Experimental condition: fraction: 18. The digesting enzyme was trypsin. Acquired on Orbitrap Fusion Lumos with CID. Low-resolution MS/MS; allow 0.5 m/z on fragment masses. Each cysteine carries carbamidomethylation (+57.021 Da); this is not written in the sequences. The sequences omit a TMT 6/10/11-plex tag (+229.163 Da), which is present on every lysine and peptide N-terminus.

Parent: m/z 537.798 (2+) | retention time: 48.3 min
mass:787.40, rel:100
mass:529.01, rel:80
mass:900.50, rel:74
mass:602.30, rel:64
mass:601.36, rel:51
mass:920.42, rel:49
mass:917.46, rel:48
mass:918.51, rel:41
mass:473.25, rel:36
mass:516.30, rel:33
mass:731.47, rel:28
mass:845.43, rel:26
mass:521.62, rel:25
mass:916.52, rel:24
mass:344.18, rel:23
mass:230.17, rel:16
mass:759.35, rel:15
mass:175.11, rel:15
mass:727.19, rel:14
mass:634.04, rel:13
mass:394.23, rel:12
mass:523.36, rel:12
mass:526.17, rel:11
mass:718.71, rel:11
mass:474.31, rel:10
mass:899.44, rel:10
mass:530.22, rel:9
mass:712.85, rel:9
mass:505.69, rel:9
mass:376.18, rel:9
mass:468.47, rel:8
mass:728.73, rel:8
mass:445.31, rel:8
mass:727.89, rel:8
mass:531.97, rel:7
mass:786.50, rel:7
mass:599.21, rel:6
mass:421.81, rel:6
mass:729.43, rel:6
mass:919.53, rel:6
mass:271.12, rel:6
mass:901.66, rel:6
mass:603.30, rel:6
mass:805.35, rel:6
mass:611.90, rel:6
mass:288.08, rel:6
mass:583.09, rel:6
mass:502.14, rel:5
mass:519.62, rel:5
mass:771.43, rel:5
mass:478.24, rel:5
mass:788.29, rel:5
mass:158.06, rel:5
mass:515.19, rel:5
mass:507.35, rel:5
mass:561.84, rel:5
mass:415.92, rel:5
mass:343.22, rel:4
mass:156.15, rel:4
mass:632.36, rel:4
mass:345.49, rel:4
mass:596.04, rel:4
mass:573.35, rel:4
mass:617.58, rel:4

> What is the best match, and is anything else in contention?
NEGAWLR, 99%

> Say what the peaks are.
175.11 is y(1) | 288.08 is y(2) | 474.31 is y(3) | 602.30 is y(5) | 731.47 is y(6) | 344.18 is b(1) | 473.25 is b(2) | 601.36 is b(4) | 787.40 is b(5) | 900.50 is b(6) | 158.06 is y(1)-NH3 | 271.12 is y(2)-NH3 | 445.31 is a(2) | 573.35 is a(4) | 529.01 is precursor-H2O++ | 603.30 is y(5) isotope | 788.29 is b(5) isotope | 901.66 is b(6) isotope

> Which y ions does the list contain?
y1, y2, y3, y5 and y6.

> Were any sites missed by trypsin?
The peptide contains none.

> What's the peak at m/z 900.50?
The signal at m/z 900.50 is annotated b(6): the first 6 residues (NEGAWL), charge 1+.